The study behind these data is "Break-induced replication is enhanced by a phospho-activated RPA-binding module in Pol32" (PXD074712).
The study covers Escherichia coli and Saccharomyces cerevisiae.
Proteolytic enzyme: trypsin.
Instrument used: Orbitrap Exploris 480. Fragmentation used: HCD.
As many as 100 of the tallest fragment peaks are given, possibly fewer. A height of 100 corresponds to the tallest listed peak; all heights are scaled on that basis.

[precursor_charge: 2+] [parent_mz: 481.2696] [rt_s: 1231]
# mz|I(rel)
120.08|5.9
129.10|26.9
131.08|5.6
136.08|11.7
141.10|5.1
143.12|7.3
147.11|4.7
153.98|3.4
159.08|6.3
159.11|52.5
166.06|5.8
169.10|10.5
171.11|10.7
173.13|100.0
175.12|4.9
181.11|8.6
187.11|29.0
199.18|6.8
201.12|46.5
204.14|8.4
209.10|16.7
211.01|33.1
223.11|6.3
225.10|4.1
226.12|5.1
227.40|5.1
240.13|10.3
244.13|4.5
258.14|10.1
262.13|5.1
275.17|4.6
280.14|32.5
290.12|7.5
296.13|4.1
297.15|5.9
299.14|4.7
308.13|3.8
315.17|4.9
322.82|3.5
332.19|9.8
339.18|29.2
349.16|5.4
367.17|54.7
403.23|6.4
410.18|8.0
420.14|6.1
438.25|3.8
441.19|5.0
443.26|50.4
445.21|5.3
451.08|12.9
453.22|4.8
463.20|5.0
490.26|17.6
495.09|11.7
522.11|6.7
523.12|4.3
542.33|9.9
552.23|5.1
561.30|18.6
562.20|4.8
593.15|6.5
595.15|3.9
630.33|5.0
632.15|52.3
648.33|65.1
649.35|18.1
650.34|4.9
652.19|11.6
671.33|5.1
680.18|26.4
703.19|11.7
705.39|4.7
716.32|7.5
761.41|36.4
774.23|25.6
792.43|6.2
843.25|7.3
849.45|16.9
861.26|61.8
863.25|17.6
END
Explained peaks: 129.10 = y1-H2O | 147.11 = y1 | 173.13 = a2 | 187.11 = y2-NH3 | 201.12 = b2 | 204.14 = y2 | 315.17 = y3-NH3 | 332.19 = y3 | 403.23 = y4 | 490.26 = y5 | 561.30 = y6 | 630.33 = y7-H2O | 648.33 = y7 | 761.41 = y8
Potential peptides:
  SLISASAQGK 99%
Precursor error: +0.7 ppm
Cleavages seen: 8 of 9
Protein's organism: Escherichia coli
Residues the ladder does not order: S1-L2